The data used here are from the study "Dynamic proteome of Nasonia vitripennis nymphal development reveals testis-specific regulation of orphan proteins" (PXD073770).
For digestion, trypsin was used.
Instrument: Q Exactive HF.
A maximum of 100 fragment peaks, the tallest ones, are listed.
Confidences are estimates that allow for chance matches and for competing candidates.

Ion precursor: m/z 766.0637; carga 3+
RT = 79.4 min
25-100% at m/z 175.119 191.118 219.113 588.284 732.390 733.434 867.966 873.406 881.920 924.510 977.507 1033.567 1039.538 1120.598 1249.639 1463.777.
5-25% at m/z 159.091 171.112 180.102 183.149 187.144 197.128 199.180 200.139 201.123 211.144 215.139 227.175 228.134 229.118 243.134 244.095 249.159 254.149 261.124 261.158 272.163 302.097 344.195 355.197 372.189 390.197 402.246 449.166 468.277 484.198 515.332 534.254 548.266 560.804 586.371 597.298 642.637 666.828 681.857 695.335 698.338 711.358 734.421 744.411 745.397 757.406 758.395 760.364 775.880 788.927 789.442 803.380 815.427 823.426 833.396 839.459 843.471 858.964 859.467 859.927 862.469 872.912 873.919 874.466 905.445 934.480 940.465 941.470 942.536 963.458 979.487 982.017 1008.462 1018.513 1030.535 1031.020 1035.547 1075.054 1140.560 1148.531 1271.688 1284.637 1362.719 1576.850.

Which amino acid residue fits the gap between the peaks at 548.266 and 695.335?
Observed 147.069, residue mass 147.068, matched to phenylalanine (F).

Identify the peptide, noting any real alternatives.
FAN(+0.98)DIGTITLESPIKFSANEK (98%)

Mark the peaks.
y3 390.197, y5 548.266, y6 695.335, y7 823.426, y9 1033.567, y10 1120.598, y10++ 560.804, y11 1249.639, y12 1362.719, y12++ 681.857, y13 1463.777, y13++ 732.390, y14 1576.850, y14++ 788.927, y15++ 839.459, y16++ 867.966, y17++ 924.510, y18++ 982.017, y19++ 1039.538, y20++ 1075.054, b2 219.113, b4 449.166, b8 833.396, y3-H2O 372.189, y16-H2O++ 858.964, y16-NH3++ 859.467, y19-H2O++ 1030.535, y19-NH3++ 1031.020, a2 191.118, internal IG 171.112, internal PI-CO 183.149, internal TI-CO 187.144, internal TI-H2O 197.128, internal DI-CO 201.123, internal PI 211.144, internal TI 215.139, internal DI 229.118, internal LE 243.134, internal NE 244.095, internal AN(+0.98)D 302.097

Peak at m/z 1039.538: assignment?
The annotation at m/z 1039.538 is y19++, which stands for the last 19 residues (NDIGTITLESPIKFSANEK), charge 2+.

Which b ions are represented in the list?
b2, b4 and b8.

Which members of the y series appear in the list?
y3, y5, y6, y7, y9, y10, y11, y12, y13, y14, y15, y16, y17, y18, y19 and y20.

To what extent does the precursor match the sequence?
The calculated m/z equals 766.0618; accordingly, the error equals +2.5 ppm.